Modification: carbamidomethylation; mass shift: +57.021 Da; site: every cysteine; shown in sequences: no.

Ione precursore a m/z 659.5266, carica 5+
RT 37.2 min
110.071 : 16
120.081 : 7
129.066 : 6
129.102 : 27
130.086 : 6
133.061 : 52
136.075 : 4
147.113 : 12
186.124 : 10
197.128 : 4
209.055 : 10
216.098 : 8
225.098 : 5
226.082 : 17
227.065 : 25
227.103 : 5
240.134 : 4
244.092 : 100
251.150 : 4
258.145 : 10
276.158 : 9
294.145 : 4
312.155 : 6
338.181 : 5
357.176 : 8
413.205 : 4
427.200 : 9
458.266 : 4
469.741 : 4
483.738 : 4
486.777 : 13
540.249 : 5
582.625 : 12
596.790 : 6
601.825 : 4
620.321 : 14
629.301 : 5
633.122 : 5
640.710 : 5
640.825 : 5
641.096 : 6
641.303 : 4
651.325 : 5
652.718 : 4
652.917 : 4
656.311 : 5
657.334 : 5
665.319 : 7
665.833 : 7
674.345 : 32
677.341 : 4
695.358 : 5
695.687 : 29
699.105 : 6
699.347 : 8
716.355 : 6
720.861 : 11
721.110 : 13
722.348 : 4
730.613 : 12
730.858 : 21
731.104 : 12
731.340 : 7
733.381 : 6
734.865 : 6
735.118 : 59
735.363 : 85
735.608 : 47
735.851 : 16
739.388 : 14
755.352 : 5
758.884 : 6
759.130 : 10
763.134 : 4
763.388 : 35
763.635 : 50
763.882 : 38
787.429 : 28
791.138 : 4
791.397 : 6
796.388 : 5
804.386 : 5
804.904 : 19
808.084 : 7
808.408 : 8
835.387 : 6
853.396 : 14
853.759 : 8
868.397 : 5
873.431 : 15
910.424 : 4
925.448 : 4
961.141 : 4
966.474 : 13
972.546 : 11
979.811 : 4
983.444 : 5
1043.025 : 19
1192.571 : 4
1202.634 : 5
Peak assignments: y1 +K at 147.113 | y2 +E at 276.158 | y6 at 674.345 | y7 +I at 787.429 | y8++ +K at 458.266 | y9 +G at 972.546 | y9++ at 486.777 | y11 +TE at 1202.634 | y11++ at 601.825 | y13++ +FQ at 739.388 | y14++ +M at 804.904 | y15++ +H at 873.431 | y15+++ at 582.625 | y16+++ +L at 620.321 | y18++ +PE at 1043.025 | y18+++ at 695.687 | y19+++ +L at 733.381 | y21+++ +SH at 808.084 | y22+++ +H at 853.759 | y26+++ at 979.811 | b2 +DQ at 244.092 | b3 +L at 357.176 | y1-H2O at 129.102 | y1-NH3 at 130.086 | y2-H2O at 258.145 | y14-NH3++ at 796.388 | b2-H2O at 226.082 | b2-NH3 at 227.065 | a2 at 216.098 | internal-GK at 186.124 | internal-HS at 225.098 | internal-PE at 227.103 | internal-HL at 251.150 | internal-SHL at 338.181 | internal-PELHMF at 755.352 | immonium H at 110.071 | immonium F at 120.081 | y21+++ isotope at 808.408
Interpretation: DQLGSSFHSHLPELHMFQTEGKIGNQVEK, almost certain
Mods: none
Calculated monoisotopic mass: 3292.5935 Da
Matched intensity: 42%
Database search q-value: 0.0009
Order taken from the database: D1-Q2, G4-F7, S9-H10, P12-E13, F17-Q18, T19-E20, G24-V27

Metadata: Sample details: run type: standard; material: synthetic tryptic peptide pool. Mass spectrometer: Orbitrap Fusion ETD. Fragmentation method: HCD. Origin: chemical peptide synthesis.